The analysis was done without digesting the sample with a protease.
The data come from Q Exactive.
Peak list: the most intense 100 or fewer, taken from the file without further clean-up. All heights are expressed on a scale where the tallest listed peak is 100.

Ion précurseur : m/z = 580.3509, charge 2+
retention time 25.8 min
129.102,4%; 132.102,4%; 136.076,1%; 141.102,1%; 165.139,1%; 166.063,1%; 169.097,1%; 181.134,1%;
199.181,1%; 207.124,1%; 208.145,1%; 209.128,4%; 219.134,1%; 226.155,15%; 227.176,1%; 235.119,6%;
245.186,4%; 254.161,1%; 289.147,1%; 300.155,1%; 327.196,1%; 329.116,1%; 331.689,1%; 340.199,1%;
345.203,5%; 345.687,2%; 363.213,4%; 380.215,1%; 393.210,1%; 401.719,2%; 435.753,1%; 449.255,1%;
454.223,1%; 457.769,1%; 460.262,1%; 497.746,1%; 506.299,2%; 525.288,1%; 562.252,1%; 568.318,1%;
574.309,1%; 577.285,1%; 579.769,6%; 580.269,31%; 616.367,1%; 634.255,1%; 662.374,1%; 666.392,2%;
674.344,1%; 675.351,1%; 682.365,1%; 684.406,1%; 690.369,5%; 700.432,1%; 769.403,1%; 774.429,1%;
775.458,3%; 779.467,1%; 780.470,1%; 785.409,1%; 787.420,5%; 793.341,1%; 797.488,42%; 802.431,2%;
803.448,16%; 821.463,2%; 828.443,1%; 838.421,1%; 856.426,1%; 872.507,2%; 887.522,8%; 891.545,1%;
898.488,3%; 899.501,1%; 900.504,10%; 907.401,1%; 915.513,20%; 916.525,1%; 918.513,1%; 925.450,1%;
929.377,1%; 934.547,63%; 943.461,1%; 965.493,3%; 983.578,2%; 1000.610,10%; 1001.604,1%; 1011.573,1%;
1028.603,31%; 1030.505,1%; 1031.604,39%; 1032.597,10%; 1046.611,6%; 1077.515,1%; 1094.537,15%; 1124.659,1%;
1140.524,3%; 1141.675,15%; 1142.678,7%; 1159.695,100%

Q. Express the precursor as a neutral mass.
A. Subtract 1.00728 from the m/z and multiply the result by 2: 1158.687 Da.

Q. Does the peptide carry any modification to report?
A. None.

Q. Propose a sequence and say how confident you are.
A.
#1 KPHPRGEILI	near certain

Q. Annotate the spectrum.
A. 132.102 y1, 245.186 y2, 700.432 y6, 797.488 y7, 934.547 y8, 1031.604 y9, 226.155 b2, 363.213 b3, 460.262 b4, 616.367 b5, 802.431 b7, 401.719 b7++, 915.513 b8, 1028.603 b9, 227.176 y2-H2O, 208.145 b2-H2O, 209.128 b2-NH3, 345.203 b3-H2O, 785.409 b7-NH3, 393.210 b7-NH3++, 898.488 b8-NH3, 449.255 b8-H2O++, 1011.573 b9-NH3, 887.522 a8, 1000.610 a9, 1159.695 p, 207.124 internal PH-CO, 235.119 internal PH, 254.161 internal PR, 300.155 internal GEI, 666.392 internal PRGEIL, 916.525 b8 iso1

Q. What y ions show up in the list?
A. y1, y2, y6, y7, y8 and y9.

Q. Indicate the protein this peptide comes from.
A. Fatty acid CoA ligase Acsl3 (ACSL3, O95573), residues 521 to 530.

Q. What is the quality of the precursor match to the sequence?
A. Calc. m/z 580.3509, error -0.1 ppm.